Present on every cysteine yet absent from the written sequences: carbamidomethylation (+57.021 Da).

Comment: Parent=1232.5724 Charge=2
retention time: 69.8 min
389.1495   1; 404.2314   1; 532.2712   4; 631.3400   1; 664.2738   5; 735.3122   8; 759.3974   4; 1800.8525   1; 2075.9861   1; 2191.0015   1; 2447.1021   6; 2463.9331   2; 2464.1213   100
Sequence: CLDFQAPDSDSVQEIQVEAQGK
Chance of being right: 90%
Lower-ranked matches: none
Modifications: only the fixed ones
Mass error: +3.2 ppm
Matched intensity: 93%
Backbone bonds with an ion: 7 of 21
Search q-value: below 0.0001
Peak labels: 389.1495 [b3] | 532.2712 [y5] | 631.3400 [y6] | 664.2738 [b5] | 735.3122 [b6] | 759.3974 [y7] | 1800.8525 [y17] | 2075.9861 [y19] | 2191.0015 [y20] | 2464.1213 [precursor]

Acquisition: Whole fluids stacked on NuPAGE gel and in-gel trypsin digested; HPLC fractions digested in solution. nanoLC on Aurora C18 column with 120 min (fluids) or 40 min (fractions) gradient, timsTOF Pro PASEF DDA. Digestion protease: trypsin. Which instrument? timsTOF Pro.